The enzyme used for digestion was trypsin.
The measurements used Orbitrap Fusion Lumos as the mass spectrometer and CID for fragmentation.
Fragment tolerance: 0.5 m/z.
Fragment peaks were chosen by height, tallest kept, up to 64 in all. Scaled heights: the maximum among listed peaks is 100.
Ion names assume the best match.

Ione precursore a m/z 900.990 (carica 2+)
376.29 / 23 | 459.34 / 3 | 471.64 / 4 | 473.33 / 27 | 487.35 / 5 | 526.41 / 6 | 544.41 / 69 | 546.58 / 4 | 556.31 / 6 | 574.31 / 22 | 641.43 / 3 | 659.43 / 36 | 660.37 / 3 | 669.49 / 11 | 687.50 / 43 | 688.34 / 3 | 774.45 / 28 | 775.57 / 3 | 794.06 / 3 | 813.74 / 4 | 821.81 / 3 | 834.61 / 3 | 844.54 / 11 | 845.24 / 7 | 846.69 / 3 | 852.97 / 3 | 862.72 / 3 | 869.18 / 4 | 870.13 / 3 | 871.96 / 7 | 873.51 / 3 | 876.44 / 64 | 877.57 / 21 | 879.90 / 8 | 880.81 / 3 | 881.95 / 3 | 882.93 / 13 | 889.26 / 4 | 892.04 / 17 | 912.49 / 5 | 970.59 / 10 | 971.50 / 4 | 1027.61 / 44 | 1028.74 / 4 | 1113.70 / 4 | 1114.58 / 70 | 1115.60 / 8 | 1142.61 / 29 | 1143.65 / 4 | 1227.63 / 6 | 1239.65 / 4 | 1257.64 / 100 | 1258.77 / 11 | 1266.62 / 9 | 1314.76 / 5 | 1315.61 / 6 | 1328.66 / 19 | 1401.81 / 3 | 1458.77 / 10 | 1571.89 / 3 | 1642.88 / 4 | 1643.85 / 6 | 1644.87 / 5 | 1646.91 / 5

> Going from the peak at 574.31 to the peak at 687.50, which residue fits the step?
The separation is 113.19, consistent with leucine or isoleucine (L/I) at residue mass 113.08.

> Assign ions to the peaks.
ion	m/z
y1	376.29
y2	473.33
y3	544.41
y4	659.43
y5	774.45
y8	1114.58
y9	1227.63
y10	1314.76
y11	1401.81
y12	1458.77
b3	487.35
b4	574.31
b5	687.50
b7	912.49
b8	1027.61
b9	1142.61
b10	1257.64
b11	1328.66
y3-H2O	526.41
y4-H2O	641.43
b4-H2O	556.31
b5-H2O	669.49
b10-H2O	1239.65
a3	459.34
p-H2O++	892.04
y4 M+1	660.37
b5 M+1	688.34
y5 M+1	775.57
b8 M+1	1028.74
y8 M+1	1115.60
b9 M+1	1143.65
b10 M+1	1258.77

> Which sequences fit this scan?
[+229.1629]-IGSSLPQDDDAPK[+229.1629], high, 99%

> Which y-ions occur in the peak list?
y1, y2, y3, y4, y5, y8, y9, y10, y11 and y12.

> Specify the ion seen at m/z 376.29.
For m/z 376.29, the assignment is y1: the last residue (K), charge 1+.